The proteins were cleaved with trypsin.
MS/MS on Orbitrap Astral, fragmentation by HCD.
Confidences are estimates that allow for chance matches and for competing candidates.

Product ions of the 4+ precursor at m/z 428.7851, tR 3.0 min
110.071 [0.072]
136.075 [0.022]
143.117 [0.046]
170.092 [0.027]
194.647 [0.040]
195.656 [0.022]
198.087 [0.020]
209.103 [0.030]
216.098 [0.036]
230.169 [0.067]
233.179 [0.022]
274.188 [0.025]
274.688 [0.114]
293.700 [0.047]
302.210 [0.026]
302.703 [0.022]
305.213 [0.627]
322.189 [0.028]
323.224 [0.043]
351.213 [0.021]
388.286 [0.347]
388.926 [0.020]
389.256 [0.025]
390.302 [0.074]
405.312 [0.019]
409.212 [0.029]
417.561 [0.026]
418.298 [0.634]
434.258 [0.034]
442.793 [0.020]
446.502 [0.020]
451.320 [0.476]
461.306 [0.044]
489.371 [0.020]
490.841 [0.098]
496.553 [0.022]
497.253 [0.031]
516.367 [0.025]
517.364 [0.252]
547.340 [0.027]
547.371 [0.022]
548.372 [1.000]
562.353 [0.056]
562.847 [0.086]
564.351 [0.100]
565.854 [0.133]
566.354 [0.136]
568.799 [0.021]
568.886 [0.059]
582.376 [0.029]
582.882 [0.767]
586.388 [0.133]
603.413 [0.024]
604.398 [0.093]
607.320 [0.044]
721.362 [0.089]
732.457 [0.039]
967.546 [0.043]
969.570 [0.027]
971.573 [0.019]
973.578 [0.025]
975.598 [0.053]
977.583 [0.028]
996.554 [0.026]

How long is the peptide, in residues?
7 residues in total.

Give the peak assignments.
mz,ion
451.320,y(1) +K[TMTpro]
548.372,y(2) +P
274.688,y(2)++
490.841,y(3)++ +K[TMTpro]
418.298,b(1) +[TMTpro]-L
517.364,b(2) +V
604.398,b(3) +S
732.457,b(4) +Q
582.882,b(5)++ +K[TMTpro]
586.388,b(3)-H2O
390.302,a(1)
489.371,a(2)
198.087,int. SQ-H2O
216.098,int. SQ
305.213,intact tag

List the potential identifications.
[TMTpro]-LVSQK[TMTpro]PK[TMTpro], 98%

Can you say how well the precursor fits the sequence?
From the calculated m/z, 428.7867, an error of -3.8 ppm follows.

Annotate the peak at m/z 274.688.
m/z 274.688 is labelled y(2)++, which refers to the last 2 residues (PK), charge 2+.

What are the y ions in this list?
y1, y2 and y3.